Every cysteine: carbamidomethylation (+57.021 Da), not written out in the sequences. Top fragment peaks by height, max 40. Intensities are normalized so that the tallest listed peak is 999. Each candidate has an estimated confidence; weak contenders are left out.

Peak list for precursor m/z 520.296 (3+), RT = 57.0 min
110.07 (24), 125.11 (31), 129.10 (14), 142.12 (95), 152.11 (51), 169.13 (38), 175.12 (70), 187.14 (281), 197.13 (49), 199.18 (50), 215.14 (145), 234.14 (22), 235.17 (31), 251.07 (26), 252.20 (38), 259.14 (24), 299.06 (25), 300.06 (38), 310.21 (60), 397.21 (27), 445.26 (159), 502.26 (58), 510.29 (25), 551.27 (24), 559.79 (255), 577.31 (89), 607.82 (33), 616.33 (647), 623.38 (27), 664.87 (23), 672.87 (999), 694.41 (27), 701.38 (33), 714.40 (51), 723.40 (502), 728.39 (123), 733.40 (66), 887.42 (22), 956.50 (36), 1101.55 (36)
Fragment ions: 175.12 is y1 +R, 577.31 is y5, 733.40 is y7 +GV, 445.26 is y8^2 +R, 559.79 is y10^2 +ND, 616.33 is y11^2 +L, 672.87 is y12^2 +I, 723.40 is y13^2 +T, 215.14 is b2 +LT, 259.14 is y2-17, 1101.55 is y10-17, 551.27 is y10-17^2, 607.82 is y11-17^2, 714.40 is y13-18^2, 197.13 is b2-18, 310.21 is b3-18, 187.14 is a2
Top hit: LTILNDRGVGMLTR
Posterior probability: 99%
Not ruled out: none close
Modified residues: none
Calculated monoisotopic mass: 1557.8661 Da
Taxon: Homo sapiens
Measured neutral mass: 1557.866 Da
Order not fixed by the main ion series: N5-D6, G8-V9, G10-T13

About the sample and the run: Source species: Homo sapiens. The sample: strain: U2OS; treatment: hydroxyurea; time: 24 h; extract: His10-SUMO-2 conjugate purification (denaturing). The proteins had been digested by trypsin. Frag. method: HCD.